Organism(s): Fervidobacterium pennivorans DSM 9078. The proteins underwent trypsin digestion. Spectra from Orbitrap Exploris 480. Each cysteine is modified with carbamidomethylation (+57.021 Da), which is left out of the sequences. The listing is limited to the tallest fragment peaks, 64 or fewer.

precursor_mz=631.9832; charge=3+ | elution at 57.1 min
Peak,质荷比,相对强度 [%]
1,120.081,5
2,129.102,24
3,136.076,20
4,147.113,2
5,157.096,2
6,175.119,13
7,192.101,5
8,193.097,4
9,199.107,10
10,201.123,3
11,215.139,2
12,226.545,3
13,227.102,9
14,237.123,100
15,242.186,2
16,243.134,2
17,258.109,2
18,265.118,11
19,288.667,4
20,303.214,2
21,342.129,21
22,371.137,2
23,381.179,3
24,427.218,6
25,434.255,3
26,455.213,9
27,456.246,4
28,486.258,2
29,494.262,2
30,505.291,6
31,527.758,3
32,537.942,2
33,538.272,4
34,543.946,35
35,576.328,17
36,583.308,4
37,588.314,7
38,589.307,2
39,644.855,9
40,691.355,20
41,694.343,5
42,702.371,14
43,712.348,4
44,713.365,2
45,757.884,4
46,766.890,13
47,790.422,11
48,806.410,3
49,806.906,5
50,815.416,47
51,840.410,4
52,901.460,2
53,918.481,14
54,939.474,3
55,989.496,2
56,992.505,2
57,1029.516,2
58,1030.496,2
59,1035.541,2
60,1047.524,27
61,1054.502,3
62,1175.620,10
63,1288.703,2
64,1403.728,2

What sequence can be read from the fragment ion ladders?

Precursor: m/z 631.9832; charge: 3+; neutral mass: 1892.928 Da.

We read the y series from the C-terminus, starting from water plus a proton (19.018):
y1 175.119: +156.101 = R
y2 303.214: +128.095 = K
y3 434.255: +131.041 = M
y4 505.291: +71.036 = A
y5 576.328: +71.037 = A
y6 691.355: +115.027 = D
y7 790.422: +99.067 = V
y8 918.481: +128.059 = Q
y9 1047.524: +129.043 = E
y10 1175.620: +128.096 = K
y11 1288.703: +113.083 = L/I
y12 1403.728: +115.025 = D
End of the y ladder to MH+: 490.21 = a stretch that the mass alone does not identify

From these steps alone: <490.21>DLKEQVDAAMKR. I and L are not distinguished.

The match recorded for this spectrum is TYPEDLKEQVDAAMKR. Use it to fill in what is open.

The gap of 490.21 is TYPE, calculated 490.206.
The whole peptide comes to 1892.930 Da, against 1892.928 measured.

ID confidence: very high
Annotation: 136.076 (immonium Y), 175.119 (y1+), 199.107 (int PE-CO), 227.102 (int PE), 237.123 (a2+), 242.186 (int LK), 258.109 (int EQ), 265.118 (b2+), 288.667 (y5++), 303.214 (y2+), 342.129 (int PED), 434.255 (y3+), 455.213 (int PEDL), 486.258 (int EDLK), 505.291 (y4+), 543.946 (y14+++), 576.328 (y5+), 583.308 (int PEDLK), 588.314 (y10++), 644.855 (y11++), 691.355 (y6+), 702.371 (y12++), 712.348 (int PEDLKE), 757.884 (y13-H2O++), 766.890 (y13++), 790.422 (y7+), 806.410 (y14-H2O++), 806.906 (y14-NH3++), 815.416 (y14++), 901.460 (y8-NH3+), 918.481 (y8+), 1029.516 (y9-H2O+), 1030.496 (y9-NH3+), 1047.524 (y9+), 1175.620 (y10+), 1288.703 (y11+), 1403.728 (y12+)